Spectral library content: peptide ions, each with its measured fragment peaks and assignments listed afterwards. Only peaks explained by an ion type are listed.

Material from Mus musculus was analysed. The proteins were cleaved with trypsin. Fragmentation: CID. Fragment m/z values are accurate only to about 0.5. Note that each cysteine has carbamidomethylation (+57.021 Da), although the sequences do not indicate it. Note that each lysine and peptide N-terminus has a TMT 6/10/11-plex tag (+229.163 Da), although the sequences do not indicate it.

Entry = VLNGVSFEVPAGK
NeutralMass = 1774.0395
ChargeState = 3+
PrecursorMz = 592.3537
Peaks
301.2 / 54% y4++ or a1
350.7 / 5% y5++
376.1 / 9% y1
433.2 / 14% y2
434.2 / 3% y2 isotope
442.2 / 3% b2
474.1 / 11% b7++
504.1 / 10% y3
505.2 / 2% y3 isotope
538.4 / 100% b8++
601.1 / 65% y4
602.2 / 23% y4 isotope
671.9 / 13% b11++
712.2 / 6% b5
713.2 / 3% b5 isotope
799.2 / 3% b6
1075.3 / 10% b8
1174.3 / 12% b9
$$$$
Reliability: 0.99

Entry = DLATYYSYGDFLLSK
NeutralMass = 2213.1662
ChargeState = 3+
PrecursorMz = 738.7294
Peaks
376.2 / 75% y1
377.1 / 8% y1 isotope
463.1 / 34% y2
464.2 / 9% y2 isotope
505.1 / 23% y7++
576.2 / 21% y3
577.2 / 4% y3 isotope
689.2 / 7% y4
763.4 / 18% b11++
820.4 / 34% b12++
876.6 / 100% b13++
920.2 / 99% b14++
956.3 / 6% b6
$$$$
Reliability: 0.99

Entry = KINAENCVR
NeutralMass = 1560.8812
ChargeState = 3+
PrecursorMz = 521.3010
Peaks
175.1 / 9% y1
294.2 / 12% b1++
350.7 / 14% b2++
407.8 / 26% b3++
443.2 / 17% b4++
488.3 / 3% y8++
507.6 / 61% b5++
515.5 / 100% prec-H2O+++
548.1 / 17% y4
549.0 / 3% y4 isotope
564.8 / 25% b6++
644.8 / 62% b7++
694.3 / 57% b8++
748.3 / 12% y6
862.2 / 11% y7
$$$$
Reliability: 0.99

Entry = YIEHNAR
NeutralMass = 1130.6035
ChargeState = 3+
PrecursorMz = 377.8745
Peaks
110.0 / 3% imm(H)
175.1 / 5% y1
246.2 / 7% y2
249.1 / 20% y4++
360.0 / 57% y3
372.1 / 100% prec-H2O+++
386.7 / 18% b4++
443.7 / 8% b5++
497.1 / 15% y4
498.0 / 2% y4 isotope
506.2 / 16% b2
507.3 / 3% b2 isotope
635.1 / 22% b3
636.2 / 3% b3 isotope
$$$$
Reliability: 0.98

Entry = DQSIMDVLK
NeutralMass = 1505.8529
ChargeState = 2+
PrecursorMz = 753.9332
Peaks
345.2 / 17% b1
376.2 / 27% y1
473.2 / 9% b2
489.3 / 25% y2
560.1 / 14% b3
588.4 / 78% y3
589.3 / 8% y3 isotope
673.2 / 16% b4
674.3 / 4% b4 isotope
703.3 / 18% y4
704.3 / 5% y4 isotope
745.1 / 54% prec-H2O++
804.3 / 12% b5
834.4 / 29% y5
919.4 / 100% b6
947.4 / 7% y6
1018.4 / 25% b7
1034.4 / 13% y7
1131.5 / 16% b8
1145.6 / 4% y8-NH3
1162.5 / 13% y8
$$$$
Reliability: 0.99